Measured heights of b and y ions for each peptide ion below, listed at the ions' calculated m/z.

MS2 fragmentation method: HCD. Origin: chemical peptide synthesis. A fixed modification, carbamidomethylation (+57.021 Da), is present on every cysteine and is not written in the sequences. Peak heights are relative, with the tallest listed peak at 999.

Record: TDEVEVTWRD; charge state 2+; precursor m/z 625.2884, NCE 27
217.082 446 b2
290.146 70 y2
346.124 595 b3
445.193 180 b4
452.730 24 y7^2+
476.225 170 y3
558.770 24 b9^2+
574.235 97 b5
577.273 528 y4
673.304 47 b6
676.341 432 y5
774.352 11 b7
805.384 999 y6
904.452 395 y7
1033.495 296 y8
1148.522 39 y9

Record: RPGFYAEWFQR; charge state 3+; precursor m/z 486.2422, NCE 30
175.119 264 y1
225.627 52 y3^2+
254.161 38 b2
303.178 342 y2
311.183 31 b3
318.666 95 y4^2+
346.679 170 b6^2+
411.201 76 b7^2+
450.246 998 y3
458.251 596 b4
504.240 60 b8^2+
621.314 686 b5
636.325 999 y4
692.352 566 b6
765.368 366 y5
821.394 553 b7
836.405 146 y6
1007.473 46 b8

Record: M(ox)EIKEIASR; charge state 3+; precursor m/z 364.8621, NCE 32
167.098 14 y3^2+
175.119 487 y1
262.151 343 y2
277.085 59 b2
324.157 28 b5^2+
333.188 999 y3
352.208 57 y6^2+
390.169 76 b3
446.272 365 y4
518.264 12 b4
575.315 283 y5
647.307 34 b5
703.410 55 y6

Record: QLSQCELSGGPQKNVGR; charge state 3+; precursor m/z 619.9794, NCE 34
175.119 309 y1
232.140 163 y2
242.150 212 b2
287.177 49 y5^2+
329.182 134 b3
331.209 131 y3
399.733 283 y7^2+
428.243 282 y8^2+
445.252 351 y4
456.754 302 y9^2+
500.270 637 y10^2+
556.812 556 y11^2+
573.347 324 y5
621.333 437 y12^2+
701.349 999 y13^2+
764.365 282 b14^2+
765.378 291 y14^2+
798.458 322 y7
808.894 824 y15^2+
842.410 78 b16^2+
855.480 212 y8
865.436 97 y16^2+
912.501 501 y9
999.533 759 y10
1112.617 242 y11
1241.660 52 y12
1401.690 124 y13

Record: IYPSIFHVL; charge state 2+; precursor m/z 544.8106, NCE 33
132.102 53 y1
231.170 138 y2
277.155 245 b2
368.229 500 y3
406.737 999 y7^2+
488.269 59 y8^2+
515.298 282 y4
628.382 209 y5
715.414 462 y6
812.466 997 y7
975.530 41 y8

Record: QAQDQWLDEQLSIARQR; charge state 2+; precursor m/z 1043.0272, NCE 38
175.119 401 y1
200.103 212 b2
303.178 213 y2
328.162 115 b3
443.188 284 b4
459.279 23 y3
486.291 113 y8^2+
530.316 82 y4
550.812 933 y9^2+
571.247 42 b5
608.326 111 y10^2+
664.868 43 y11^2+
730.432 106 y6
757.907 141 y12^2+
821.937 999 y13^2+
843.516 99 y7
879.450 118 y14^2+
943.479 111 y15^2+
971.574 125 y8
978.998 44 y16^2+
1100.617 470 y9
1215.644 97 y10
1328.728 70 y11